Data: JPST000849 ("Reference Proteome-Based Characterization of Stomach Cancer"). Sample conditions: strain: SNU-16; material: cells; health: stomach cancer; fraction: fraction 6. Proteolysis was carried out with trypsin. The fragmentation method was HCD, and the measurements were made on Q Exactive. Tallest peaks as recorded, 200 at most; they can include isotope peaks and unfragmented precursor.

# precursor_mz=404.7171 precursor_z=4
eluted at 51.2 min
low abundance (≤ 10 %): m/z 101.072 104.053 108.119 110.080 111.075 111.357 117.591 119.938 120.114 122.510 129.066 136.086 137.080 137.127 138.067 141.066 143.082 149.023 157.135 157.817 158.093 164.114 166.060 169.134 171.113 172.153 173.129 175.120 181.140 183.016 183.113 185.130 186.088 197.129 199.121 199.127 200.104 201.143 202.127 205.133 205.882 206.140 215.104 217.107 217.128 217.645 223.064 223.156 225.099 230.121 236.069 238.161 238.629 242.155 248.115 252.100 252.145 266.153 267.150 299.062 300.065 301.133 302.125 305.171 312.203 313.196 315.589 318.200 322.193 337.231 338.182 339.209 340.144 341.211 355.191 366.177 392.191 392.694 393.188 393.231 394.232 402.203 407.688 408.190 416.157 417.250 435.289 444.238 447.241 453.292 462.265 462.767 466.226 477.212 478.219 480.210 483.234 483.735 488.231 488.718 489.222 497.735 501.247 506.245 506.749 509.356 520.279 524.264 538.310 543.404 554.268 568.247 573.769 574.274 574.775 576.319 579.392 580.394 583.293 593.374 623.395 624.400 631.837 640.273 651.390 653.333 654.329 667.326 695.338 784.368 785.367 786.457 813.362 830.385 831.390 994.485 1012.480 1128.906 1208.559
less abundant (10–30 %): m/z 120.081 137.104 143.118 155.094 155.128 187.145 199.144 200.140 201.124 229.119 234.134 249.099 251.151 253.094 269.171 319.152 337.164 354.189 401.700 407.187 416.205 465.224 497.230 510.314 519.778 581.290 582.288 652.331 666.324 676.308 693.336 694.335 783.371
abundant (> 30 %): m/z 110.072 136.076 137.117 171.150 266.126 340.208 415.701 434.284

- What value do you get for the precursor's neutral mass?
  Applying (m/z − 1.00728) × 4 yields 1614.839 Da.

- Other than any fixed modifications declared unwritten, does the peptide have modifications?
  Yes, the peptide is modified: a heavy SILAC label on K14.

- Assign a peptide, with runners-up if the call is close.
  HQAQIDHYLGLANK[+8.0142] (almost certain)

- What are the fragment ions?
  y(1) (155.128) | y(2) (269.171) | y(3) (340.208) | y(4) (453.292) | y(5) (510.314) | y(6) (623.395) | y(6)^2 (312.203) | y(7) (786.457) | y(8)^2 (462.265) | y(9)^2 (519.778) | y(10)^2 (576.319) | b(2) (266.126) | b(3) (337.164) | b(4) (465.224) | b(6) (693.336) | b(7) (830.385) | b(7)^2 (415.701) | b(8)^2 (497.230) | y(1)-H2O (137.117) | y(2)-NH3 (252.145) | y(11)-NH3^2 (631.837) | b(2)-H2O (248.115) | b(2)-NH3 (249.099) | b(3)-H2O (319.152) | b(6)-NH3 (676.308) | b(7)-NH3 (813.362) | b(7)-NH3^2 (407.187) | b(8)-H2O^2 (488.231) | b(8)-NH3^2 (488.718) | b(10)-NH3^2 (573.769) | internal LG-CO (143.118) | internal LA-CO (157.135) | internal AN-CO (158.093) | internal LG (171.113) | internal LA (185.130) | internal AN (186.088) | internal QA (200.104) | internal ID-CO (201.124) | internal DH-CO (225.099) | internal ID (229.119) | internal DH (253.094) | internal IDH (366.177) | internal DHY (416.157) | imm(Q) (101.072) | imm(H) (110.072) | imm(Y) (136.076) | imm(H) isotope (111.075) | imm(Y) isotope (137.080) | internal ID-CO isotope (202.127) | internal ID isotope (230.121) | y(3) isotope (341.211) | b(7)-NH3^2 isotope (407.688) | b(7)-NH3^2 2nd isotope (408.190) | b(7)^2 isotope (416.205) | y(8)^2 isotope (462.767) | b(4) isotope (466.226) | b(8)-NH3^2 isotope (489.222) | b(8)^2 isotope (497.735) | y(9)^2 isotope (520.279) | b(10)-NH3^2 isotope (574.274) | b(10)-NH3^2 2nd isotope (574.775) | y(6) isotope (624.400) | b(6) isotope (694.335) | b(6) 2nd isotope (695.338) | b(7) isotope (831.390)

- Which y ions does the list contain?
  y1, y2, y3, y4, y5, y6, y7, y8, y9 and y10.